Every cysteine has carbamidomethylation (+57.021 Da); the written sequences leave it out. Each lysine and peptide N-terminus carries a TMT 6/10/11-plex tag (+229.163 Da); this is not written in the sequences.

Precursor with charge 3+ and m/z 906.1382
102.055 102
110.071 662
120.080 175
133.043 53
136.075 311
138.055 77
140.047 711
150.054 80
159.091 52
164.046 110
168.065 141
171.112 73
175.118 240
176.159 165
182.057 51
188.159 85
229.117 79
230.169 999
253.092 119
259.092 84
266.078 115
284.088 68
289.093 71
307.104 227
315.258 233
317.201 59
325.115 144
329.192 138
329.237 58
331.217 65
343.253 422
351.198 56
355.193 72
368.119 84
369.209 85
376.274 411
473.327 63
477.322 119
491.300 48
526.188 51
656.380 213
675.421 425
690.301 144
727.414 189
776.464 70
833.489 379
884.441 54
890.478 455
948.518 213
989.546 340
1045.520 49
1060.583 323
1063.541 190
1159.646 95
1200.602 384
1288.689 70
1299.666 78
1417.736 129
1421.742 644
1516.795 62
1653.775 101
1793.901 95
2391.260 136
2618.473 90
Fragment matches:
| m/z | ion |
|---|---|
| 102.055 | immonium E |
| 110.071 | immonium H |
| 136.075 | immonium Y |
| 171.112 | internal VA |
| 229.117 | internal VE |
| 230.169 | intact tag |
| 253.092 | internal HD |
| 259.092 | internal EE |
| 315.258 | a1 |
| 343.253 | b1 |
| 368.119 | internal HDD |
| 376.274 | y1 |
| 477.322 | y2 |
| 656.380 | b4 |
| 675.421 | y4 |
| 727.414 | b5 |
| 776.464 | y5 |
| 833.489 | y6 |
| 890.478 | b6 |
| 948.518 | y7 |
| 989.546 | b7 |
| 1060.583 | b8 |
| 1063.541 | y8 |
| 1159.646 | b9 |
| 1200.602 | y9 |
| 1288.689 | b10 |
| 1299.666 | y10 |
| 1417.736 | b11 |
| 1516.795 | b12 |
Possible sequences: {"LPTDAYVAVEEVHDDGTPTTK": "confident"}
Modified residues: only the fixed ones
Chemical formula: C114[13C]8H192N26[15N]2O41
Theoretical neutral mass: 2715.4009 Da
Bond coverage: 17 of 20
Protein match: 26S proteasome non-ATPase regulatory subunit 7 (NEMVEDRAFT_v1g161920, A7RRK5)
Location: 135-155
Species: Nematostella vectensis
Neutral mass: 2715.393 Da
Order taken from the database: P2-D4, P18-T19

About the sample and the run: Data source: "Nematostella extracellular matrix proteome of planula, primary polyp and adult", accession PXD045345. In terms of species, the sample is from Nematostella vectensis. Recorded for this sample: material: decellularized mesoglea (extracellular matrix). Peptides were produced with trypsin as the protease. Mass spectrometer used: Q Exactive.